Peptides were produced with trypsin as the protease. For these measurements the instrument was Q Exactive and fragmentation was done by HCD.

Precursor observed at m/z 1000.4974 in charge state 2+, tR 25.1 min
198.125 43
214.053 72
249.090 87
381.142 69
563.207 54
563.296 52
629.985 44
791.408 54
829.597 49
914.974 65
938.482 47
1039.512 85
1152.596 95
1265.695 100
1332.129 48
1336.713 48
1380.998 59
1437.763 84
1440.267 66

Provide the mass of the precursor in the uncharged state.
Subtract 1.00728 from the m/z and multiply the result by 2: 1998.980 Da.

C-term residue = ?
K (lysine).

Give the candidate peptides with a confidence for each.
{"TM(ox)DQATALLTFIDSISEK": "99%"}

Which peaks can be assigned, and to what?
{"b2": 249.090, "b5": 563.207, "y5": 563.296, "y7": 791.408, "y8": 938.482, "y9": 1039.512, "y10": 1152.596, "y11": 1265.695, "y12": 1336.713, "y13": 1437.763}

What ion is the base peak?
For m/z 1265.695, the assignment is y11: the last 11 residues (LLTFIDSISEK), charge 1+.

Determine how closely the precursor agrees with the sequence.
The error is -0.9 ppm, given a calculated m/z of 1000.4983.